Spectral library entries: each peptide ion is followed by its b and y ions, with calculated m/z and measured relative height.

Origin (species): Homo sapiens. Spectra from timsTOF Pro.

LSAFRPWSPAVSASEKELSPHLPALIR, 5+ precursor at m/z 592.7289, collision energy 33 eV
521.777	999	b9(2+)
569.377	556	y5
623.369	773	y11(2+)
682.461	814	y6
819.520	536	y7
916.573	711	y8
945.494	360	b8
959.541	319	y18(2+)
1003.605	360	y9

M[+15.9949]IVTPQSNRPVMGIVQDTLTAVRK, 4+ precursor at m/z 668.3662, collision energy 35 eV
261.127	574	b2
303.214	346	y2
344.229	470	y6(2+)
360.195	326	b3
402.282	297	y3
461.243	321	b4
473.319	208	y4
516.296	603	y9(2+)
522.269	623	b9(2+)
574.367	702	y5
620.329	267	b11(2+)
650.883	346	y12(2+)
687.451	465	y6
714.360	119	b13(2+)
770.902	539	b14(2+)
788.499	999	y7
903.526	406	y8
941.979	504	b17(2+)
992.503	228	b18(2+)
993.052	287	y18(2+)
1031.584	287	y9
1105.607	480	y20(2+)
1130.653	223	y10

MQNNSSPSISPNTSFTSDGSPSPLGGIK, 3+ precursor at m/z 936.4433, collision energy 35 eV
317.218	710	y3
374.149	413	b3
374.240	358	y4
384.734	999	y8(2+)
575.224	469	b5
584.377	448	y6
608.314	710	y13(2+)
662.256	517	b6
671.409	503	y7
759.309	241	b7
768.461	896	y8
846.341	193	b8
855.493	400	y9
881.436	889	y18(2+)
912.515	620	y10
924.952	358	y19(2+)
959.425	475	b9
1027.542	710	y11
1046.457	923	b10
1073.537	620	y22(2+)
1114.574	372	y12
1215.622	276	y13
1257.553	303	b12
1362.690	62	y14

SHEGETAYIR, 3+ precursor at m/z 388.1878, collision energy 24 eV
225.098	261	b2
288.203	230	y2
354.141	406	b3
411.162	447	b4
451.266	999	y3
522.303	49	y4
540.205	390	b5
623.351	112	y5
641.253	263	b6
712.290	135	b7

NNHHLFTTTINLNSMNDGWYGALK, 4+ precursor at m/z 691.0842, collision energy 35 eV
252.109	179	b4(2+)
260.197	186	y2
308.651	201	b5(2+)
331.234	114	y3
366.152	167	b3
369.203	84	y6(2+)
382.185	331	b6(2+)
388.255	674	y4
432.709	155	b7(2+)
483.233	283	b8(2+)
503.211	543	b4
512.248	141	y9(2+)
533.757	380	b9(2+)
551.319	999	y5
577.769	119	y10(2+)
590.299	99	b10(2+)
616.295	798	b5
621.285	192	y11(2+)
647.320	844	b11(2+)
678.306	97	y12(2+)
703.862	498	b12(2+)
734.848	101	y13(2+)
737.398	264	y6
760.884	229	b13(2+)
763.363	611	b6
794.420	854	y7
804.400	150	b14(2+)
848.412	91	y15(2+)
864.411	179	b7
869.920	101	b15(2+)
909.446	312	y8
949.459	88	y17(2+)
965.459	142	b8
984.455	63	b17(2+)
1012.966	79	b18(2+)
1023.489	373	y9
1066.506	91	b9
1154.530	192	y10
1179.591	124	b10
1241.562	136	y11
1293.633	70	b11
1355.605	68	y12
1406.718	49	b12

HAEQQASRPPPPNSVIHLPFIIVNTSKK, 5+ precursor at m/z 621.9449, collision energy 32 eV
209.103	511	b2
275.208	525	y2
333.154	264	b6(2+)
338.146	323	b3
338.703	408	y6(2+)
362.240	323	y3
395.245	415	y7(2+)
454.720	360	b8(2+)
463.287	246	y4
466.204	140	b4
503.247	452	b9(2+)
551.773	301	b10(2+)
573.848	422	y10(2+)
577.330	999	y5
594.263	334	b5
600.299	430	b11(2+)
676.399	305	y6
698.919	433	y12(2+)
705.847	294	b13(2+)
749.363	511	b14(2+)
789.483	360	y7
798.898	309	b15(2+)
855.440	298	b16(2+)
902.567	132	y8
908.433	33	b8
923.969	489	b17(2+)
980.511	37	b18(2+)
1005.486	173	b9
1146.688	184	y10

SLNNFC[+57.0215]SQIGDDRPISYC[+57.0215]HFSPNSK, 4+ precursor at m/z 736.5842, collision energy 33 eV
234.145	609	y2
429.209	666	b4
445.241	674	y4
532.273	536	y5
570.251	869	y9(2+)
576.278	650	b5
679.341	520	y6
796.886	430	y13(2+)
940.423	999	y16(2+)
996.965	690	y17(2+)
1060.995	723	y18(2+)
1104.511	699	y19(2+)
1184.526	73	y20(2+)

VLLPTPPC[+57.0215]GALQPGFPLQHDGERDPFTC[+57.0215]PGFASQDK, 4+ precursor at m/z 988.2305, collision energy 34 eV
326.244	849	b3
477.230	770	y4
524.344	100	b5
849.410	310	y8
963.918	620	y17(2+)
1006.539	360	b10
1119.623	709	b11
1201.545	999	y21(2+)
1352.116	340	y24(2+)
1354.610	220	y12